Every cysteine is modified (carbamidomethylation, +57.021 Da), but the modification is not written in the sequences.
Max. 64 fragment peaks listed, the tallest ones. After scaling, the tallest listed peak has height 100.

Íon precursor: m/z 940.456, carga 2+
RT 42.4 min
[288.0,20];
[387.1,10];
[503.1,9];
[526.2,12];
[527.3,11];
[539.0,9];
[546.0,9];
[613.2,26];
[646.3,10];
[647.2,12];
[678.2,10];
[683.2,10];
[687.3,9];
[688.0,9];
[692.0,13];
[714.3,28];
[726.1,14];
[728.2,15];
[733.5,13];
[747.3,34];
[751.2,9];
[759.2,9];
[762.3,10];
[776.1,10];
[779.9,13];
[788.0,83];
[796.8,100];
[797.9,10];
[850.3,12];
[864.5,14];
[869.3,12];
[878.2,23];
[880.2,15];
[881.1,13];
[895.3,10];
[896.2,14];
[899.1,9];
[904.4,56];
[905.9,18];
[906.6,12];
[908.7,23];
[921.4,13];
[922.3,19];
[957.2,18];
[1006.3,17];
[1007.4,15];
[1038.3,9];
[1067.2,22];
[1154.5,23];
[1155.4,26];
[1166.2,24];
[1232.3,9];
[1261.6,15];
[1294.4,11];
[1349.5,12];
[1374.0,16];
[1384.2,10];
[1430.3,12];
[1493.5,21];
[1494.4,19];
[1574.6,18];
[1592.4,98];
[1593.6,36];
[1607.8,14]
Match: RQQAETPQQSPLEVPGN[Deamidated] (0.75)
Precursor neutral mass: 1878.897 Da
Labelled peaks: {"b14^2": 796.8, "b14": 1592.4, "b14-18^2": 788.0, "b14 iso1": 1593.6, "b13^2": 747.3, "b6": 714.3, "b5": 613.2, "y11": 1166.2, "b10": 1154.5, "b9": 1067.2, "b13": 1493.5, "y3": 288.0, "b13 iso1": 1494.4, "b8-17": 922.3, "b14-18": 1574.6, "y7": 726.1, "y4": 387.1}

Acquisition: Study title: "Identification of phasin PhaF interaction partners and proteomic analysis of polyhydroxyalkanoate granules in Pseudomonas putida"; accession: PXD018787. In terms of species, the sample is from Pseudomonas putida KT2440. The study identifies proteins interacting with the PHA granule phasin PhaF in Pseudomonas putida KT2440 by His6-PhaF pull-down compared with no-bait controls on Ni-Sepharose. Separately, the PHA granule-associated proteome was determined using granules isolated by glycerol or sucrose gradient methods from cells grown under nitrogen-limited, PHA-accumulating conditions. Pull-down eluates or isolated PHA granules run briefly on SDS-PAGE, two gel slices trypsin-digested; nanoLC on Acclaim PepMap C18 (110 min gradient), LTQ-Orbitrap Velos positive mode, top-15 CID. Recorded for this sample: strain: KT2440; material: PHA granules; medium: M63 nitrogen-limited minimal medium with 15 mM sodium octanoate; time: 24 hours; extract: glycerol gradient granule isolation. Protease used: trypsin. Acquired on LTQ Orbitrap Velos with CID. The fragment scans are low resolution (about ±0.5 m/z).